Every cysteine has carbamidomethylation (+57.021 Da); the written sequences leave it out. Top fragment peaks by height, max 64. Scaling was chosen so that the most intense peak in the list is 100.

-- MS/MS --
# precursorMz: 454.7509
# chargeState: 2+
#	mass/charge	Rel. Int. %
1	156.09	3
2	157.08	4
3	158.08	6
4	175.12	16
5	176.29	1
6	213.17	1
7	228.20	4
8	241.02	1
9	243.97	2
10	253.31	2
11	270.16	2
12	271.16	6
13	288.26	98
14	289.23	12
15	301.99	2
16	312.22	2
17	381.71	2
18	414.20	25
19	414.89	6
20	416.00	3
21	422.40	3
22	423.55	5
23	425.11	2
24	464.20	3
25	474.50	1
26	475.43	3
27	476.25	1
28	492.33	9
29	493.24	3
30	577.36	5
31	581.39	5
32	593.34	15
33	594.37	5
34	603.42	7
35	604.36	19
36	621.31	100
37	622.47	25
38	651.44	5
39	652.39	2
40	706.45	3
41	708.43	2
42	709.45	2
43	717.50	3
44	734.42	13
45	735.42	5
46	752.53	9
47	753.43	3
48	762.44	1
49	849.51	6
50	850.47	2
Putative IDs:
  RTAYELR, probability 98%
Theoretical neutral mass: 907.4876 Da; Bond coverage: 5 of 6; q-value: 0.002; From protein: DNA gyrase subunit A (gyrA, P05653); Residues: 365-371
Peaks accounted for:
621.31  b5
288.26  y2
622.47  b5 iso1
604.36  b5-17
175.12  y1
593.34  a5
734.42  b6
752.53  y6
492.33  b4
603.42  b5-18
271.16  y2-17
158.08  y1-17
651.44  y5
157.08  y1-18
717.50  b6-17
753.43  y6 iso1
706.45  a6
493.24  b4 iso1
270.16  y2-18
312.22  b3-17
652.39  y5 iso1

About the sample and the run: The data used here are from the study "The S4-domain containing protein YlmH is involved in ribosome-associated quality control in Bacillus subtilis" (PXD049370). Taxonomy: Bacillus subtilis subsp. subtilis str. 168. Sample details: strain: 168; material: cells; medium: LB; extract: anti-FLAG affinity pull-down, in-gel tryptic digest. Protease used: trypsin. Measured on Q Exactive Plus. Fragment m/z values are accurate only to about 0.5.